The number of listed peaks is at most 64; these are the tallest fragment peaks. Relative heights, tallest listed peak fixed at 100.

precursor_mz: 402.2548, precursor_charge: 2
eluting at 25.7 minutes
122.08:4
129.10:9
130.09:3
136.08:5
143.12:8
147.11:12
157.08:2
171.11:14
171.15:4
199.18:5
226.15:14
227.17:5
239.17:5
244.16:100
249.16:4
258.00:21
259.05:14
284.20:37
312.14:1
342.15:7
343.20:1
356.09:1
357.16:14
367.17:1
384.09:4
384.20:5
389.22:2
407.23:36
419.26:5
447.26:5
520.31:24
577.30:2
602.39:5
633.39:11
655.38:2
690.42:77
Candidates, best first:
1. LGILYPK - 99%
Modified residues: none; Molecular formula: C40H66N8O9; Error: -0.3 ppm; Matched intensity: 78%; Backbone bonds with an ion: 6 of 6; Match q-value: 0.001; Protein: Dynein heavy chain (SS50377_13758, V6LR57); Location: 4808-4814; Species: Spironucleus salmonicida
Matched peaks:
129.10 y1-H2O
130.09 y1-NH3
136.08 imm. Y
143.12 a2
147.11 y1
171.11 b2
199.18 int. IL-CO
226.15 y2-H2O
227.17 int. IL
244.16 y2
284.20 b3
389.22 y3-H2O
407.23 y3
447.26 int. GILY
520.31 y4
633.39 y5
690.42 y6

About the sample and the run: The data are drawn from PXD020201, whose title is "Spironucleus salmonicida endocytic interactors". Source species: Spironucleus salmonicida. Sample conditions: extract: native anti-HA co-immunoprecipitation eluate. Proteins were subjected to digestion with trypsin. Tandem mass spectra were obtained on Orbitrap Fusion Lumos.